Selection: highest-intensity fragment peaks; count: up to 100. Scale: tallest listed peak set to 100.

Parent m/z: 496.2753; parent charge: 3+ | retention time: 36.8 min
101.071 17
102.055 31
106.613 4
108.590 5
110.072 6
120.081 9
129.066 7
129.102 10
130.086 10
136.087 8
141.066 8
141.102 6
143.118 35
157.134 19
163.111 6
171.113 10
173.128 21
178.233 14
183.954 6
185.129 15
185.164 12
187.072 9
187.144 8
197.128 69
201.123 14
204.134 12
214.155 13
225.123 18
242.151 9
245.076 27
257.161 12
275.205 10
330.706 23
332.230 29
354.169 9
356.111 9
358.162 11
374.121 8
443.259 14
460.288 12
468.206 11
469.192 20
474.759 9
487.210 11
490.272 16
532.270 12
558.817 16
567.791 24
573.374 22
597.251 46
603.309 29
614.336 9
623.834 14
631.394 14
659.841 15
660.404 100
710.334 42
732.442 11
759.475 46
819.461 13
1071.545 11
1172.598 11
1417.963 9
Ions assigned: 101.071 -> a1; 102.055 -> imm E; 129.102 -> y1-18; 130.086 -> y1-17; 173.128 -> SL-28 internal; 201.123 -> SL internal; 214.155 -> a2; 225.123 -> b2-17; 242.151 -> b2; 245.076 -> ED internal; 330.706 -> y5^2; 332.230 -> y2; 354.169 -> b3-17; 356.111 -> EDE-18 internal; 358.162 -> LED internal; 374.121 -> EDE internal; 443.259 -> y3-17; 460.288 -> y3; 468.206 -> b4-18; 469.192 -> b4-17; 490.272 -> prec-18^3; 558.817 -> y9^2; 573.374 -> y4; 597.251 -> b5-18; 614.336 -> y10-18^2; 660.404 -> y5; 710.334 -> b6-18; 759.475 -> y6
Plausible peptides:
1. QLEDELVSLQK(+57.02)K (moderate)

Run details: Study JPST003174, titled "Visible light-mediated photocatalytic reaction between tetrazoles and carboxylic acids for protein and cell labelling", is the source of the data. The sample: material: aldolase protein. Proteins were proteolysed with trypsin. Method used for fragmentation: HCD.